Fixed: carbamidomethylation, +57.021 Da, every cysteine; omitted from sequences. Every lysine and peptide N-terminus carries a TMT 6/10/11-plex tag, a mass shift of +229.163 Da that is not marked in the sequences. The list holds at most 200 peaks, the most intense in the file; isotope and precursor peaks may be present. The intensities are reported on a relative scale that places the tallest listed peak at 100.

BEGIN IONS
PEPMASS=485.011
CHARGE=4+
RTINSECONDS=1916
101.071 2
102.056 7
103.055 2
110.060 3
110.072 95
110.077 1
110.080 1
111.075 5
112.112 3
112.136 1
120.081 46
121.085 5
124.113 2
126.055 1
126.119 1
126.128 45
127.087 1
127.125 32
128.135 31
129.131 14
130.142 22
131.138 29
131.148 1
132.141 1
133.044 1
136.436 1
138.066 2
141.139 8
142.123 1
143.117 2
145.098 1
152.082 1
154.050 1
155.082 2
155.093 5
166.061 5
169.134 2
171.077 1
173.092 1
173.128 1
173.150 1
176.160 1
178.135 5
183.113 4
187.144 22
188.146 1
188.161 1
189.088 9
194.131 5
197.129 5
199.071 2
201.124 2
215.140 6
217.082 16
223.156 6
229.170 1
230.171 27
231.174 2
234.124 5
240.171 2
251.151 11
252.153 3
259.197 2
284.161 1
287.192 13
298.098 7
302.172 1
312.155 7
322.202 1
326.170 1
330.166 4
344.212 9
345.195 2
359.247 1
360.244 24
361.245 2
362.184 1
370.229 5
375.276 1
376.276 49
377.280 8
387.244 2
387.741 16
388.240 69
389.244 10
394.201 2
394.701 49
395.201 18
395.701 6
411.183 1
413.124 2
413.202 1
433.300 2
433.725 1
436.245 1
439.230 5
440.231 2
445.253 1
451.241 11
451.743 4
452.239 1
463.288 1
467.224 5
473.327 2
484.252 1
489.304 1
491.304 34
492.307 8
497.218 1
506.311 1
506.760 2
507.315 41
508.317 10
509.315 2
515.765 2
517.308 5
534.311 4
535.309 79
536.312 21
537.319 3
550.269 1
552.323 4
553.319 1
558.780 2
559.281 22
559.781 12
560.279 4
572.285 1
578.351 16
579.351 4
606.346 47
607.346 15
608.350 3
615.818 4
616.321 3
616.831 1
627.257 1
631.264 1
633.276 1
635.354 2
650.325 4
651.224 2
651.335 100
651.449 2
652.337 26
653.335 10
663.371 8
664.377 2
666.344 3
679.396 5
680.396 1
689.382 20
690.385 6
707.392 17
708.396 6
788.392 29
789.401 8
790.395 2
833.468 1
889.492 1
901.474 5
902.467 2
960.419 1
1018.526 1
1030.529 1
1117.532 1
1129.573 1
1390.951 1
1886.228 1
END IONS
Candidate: GTFATLSELHCDK [confident, 99%]
Mods: only the fixed ones
Elemental formula: C79[13C]8H139N19[15N]2O26S
Monoisotopic mass: 1936.0130 Da
Share of listed intensity explained: 88%
Cleavages seen: 12 of 12
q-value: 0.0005
Protein match: Hemoglobin subunit beta (HBB, P68871)
Residues: 84-96
Organism: Homo sapiens
Neutral mass: 1936.015 Da
Ions assigned: 651.34: y3, 110.07: immonium H, 535.31: b3, 388.24: b2, 376.28: y1, 394.70: y4²⁺, 606.35: b4, 120.08: immonium F, 126.13: reporter ion, 507.32: a3, 491.30: y2, 127.13: reporter ion, 128.14: reporter ion, 131.14: reporter ion, 788.39: y4, 230.17: whole tag, 652.34: y3 13C, 360.24: a2, 187.14: internal-TL-CO, 130.14: reporter ion, 559.28: y7²⁺, 536.31: b3 13C, 689.38: b5-H2O, 395.20: y4²⁺ 13C, 707.39: b5, 217.08: internal-SE, 578.35: a4, 607.35: b4 13C, 129.13: reporter ion, 287.19: b1, 559.78: y7²⁺ 13C, 251.15: internal-LH, 451.24: y5²⁺, 653.34: y3 13C2, 389.24: b2 13C, 508.32: a3 13C, 189.09: internal-SE-CO, 377.28: y1 13C, 492.31: y2 13C, 789.40: y4 13C, 312.16: internal-LSE-H2O, 298.10: internal-HC, 102.06: immonium E, 215.14: internal-TL, 690.39: b5-H2O 13C, 708.40: b5 13C, 395.70: y4²⁺ 13C2, 223.16: internal-LH-CO, 370.23: b2-H2O, 111.08: immonium H 13C, 679.40: a5, 197.13: internal-TL-H2O, 901.47: y5, 467.22: internal-SELH, 121.09: immonium F 13C, 560.28: y7²⁺ 13C2, 615.82: y8²⁺, 579.35: a4 13C, 183.11: internal-LS-H2O, 451.74: y5²⁺ 13C, 330.17: internal-LSE, 252.15: internal-LH 13C, 616.32: y8²⁺ 13C, 666.34: y9²⁺, 608.35: b4 13C2, 537.32: b3 13C2, 413.12: internal-HCD, 361.25: a2 13C, 231.17: whole tag 13C, 155.08: internal-AT-H2O, 506.76: y6-H2O²⁺, 259.20: a1, 201.12: internal-LS, 199.07: internal-SE-H2O, 515.77: y6²⁺, 173.13: internal-LS-CO, 889.49: b7-H2O, 188.15: internal-TL-CO 13C, 284.16: internal-TLS-H2O, 326.17: y3²⁺, 411.18: internal-LHC, 302.17: internal-TLS, 173.09: internal-AT, 126.12: reporter ion, 359.25: y1-NH3, 680.40: a5 13C, 1030.53: y6, 550.27: y7-H2O²⁺, 132.14: reporter ion 13C, 131.15: reporter ion, 133.04: immonium C(cam), 145.10: internal-AT-CO

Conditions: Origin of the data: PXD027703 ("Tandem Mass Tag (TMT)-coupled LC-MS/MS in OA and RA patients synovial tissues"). This sample is of Homo sapiens origin. The sample: run type: fraction series; material: synovial tissue; mixed groups: rheumatoid arthritis pools and osteoarthritis pools; extract: high pH reversed-phase peptide fraction. Digestion: trypsin. Spectra were recorded on Q Exactive using HCD fragmentation.